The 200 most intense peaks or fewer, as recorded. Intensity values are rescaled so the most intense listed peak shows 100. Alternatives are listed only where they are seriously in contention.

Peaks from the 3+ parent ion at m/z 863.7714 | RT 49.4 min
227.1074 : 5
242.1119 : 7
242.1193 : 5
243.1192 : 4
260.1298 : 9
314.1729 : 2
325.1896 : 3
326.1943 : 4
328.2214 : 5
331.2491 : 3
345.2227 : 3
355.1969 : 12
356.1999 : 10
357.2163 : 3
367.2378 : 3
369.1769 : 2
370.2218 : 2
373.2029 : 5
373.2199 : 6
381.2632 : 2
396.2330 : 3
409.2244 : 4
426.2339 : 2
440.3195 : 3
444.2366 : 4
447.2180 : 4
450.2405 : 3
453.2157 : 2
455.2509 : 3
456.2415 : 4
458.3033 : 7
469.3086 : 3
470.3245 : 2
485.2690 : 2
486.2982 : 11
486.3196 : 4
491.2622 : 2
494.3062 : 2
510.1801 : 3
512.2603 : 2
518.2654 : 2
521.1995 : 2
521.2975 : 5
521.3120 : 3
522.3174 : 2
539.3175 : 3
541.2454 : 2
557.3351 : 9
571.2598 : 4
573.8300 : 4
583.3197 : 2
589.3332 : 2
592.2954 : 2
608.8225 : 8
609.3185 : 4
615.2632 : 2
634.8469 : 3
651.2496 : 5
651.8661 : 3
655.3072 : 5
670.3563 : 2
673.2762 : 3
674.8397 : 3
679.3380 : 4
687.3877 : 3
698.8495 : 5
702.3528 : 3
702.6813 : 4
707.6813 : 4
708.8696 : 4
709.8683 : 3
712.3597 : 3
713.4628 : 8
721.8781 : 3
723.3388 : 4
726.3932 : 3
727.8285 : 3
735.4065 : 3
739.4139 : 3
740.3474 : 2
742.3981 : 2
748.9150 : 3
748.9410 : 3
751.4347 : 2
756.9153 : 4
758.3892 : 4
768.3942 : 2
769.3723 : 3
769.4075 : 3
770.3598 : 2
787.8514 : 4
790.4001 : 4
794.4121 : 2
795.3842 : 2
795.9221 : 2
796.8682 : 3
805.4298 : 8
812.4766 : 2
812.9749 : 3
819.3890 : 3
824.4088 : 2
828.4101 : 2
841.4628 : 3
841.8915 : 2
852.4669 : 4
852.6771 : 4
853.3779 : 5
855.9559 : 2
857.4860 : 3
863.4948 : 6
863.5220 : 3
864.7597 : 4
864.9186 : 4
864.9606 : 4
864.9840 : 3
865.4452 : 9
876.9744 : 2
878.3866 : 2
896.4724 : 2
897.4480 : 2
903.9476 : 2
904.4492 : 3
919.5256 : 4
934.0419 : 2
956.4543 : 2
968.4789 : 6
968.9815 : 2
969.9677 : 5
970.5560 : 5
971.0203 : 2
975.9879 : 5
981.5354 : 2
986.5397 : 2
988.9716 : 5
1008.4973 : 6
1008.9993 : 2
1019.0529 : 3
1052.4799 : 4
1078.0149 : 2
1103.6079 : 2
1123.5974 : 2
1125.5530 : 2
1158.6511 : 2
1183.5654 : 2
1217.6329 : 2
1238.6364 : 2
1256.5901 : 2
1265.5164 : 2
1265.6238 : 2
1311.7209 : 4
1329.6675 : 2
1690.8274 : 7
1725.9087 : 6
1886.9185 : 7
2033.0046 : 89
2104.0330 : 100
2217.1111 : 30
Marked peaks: 242.11 [b3-H2O], 260.13 [b3], 355.20 [b4-H2O], 458.30 [a5], 486.30 [b5], 518.27 [internal FEQL], 539.32 [b6-H2O], 557.34 [b6], 634.85 [b12++], 712.36 [internal PEVEEK], 735.41 [y6], 903.95 [y16++], 904.45 [y16++ 13C], 968.48 [y17++], 968.98 [y17++ 13C], 1008.50 [y18-NH3++], 1009.00 [y18-NH3++ 13C], 2033.00 [y18], 2104.03 [y19], 2217.11 [y20]
Likeliest peptide: ASTLIAPEVEEKGGEVEDFEQLAK - 90%
Precursor mass error: +2.6 ppm | Explained intensity: 41%

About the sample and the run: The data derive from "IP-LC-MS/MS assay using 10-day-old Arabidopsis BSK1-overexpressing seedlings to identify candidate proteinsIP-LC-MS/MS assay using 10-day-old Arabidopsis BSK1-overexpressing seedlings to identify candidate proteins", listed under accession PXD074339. The analysed material came from Arabidopsis thaliana. Experimental condition: material: seedlings; time: 10 days; extract: anti-GFP immunoprecipitation. enzyme=trypsin. Acquisition: CID on timsTOF Pro.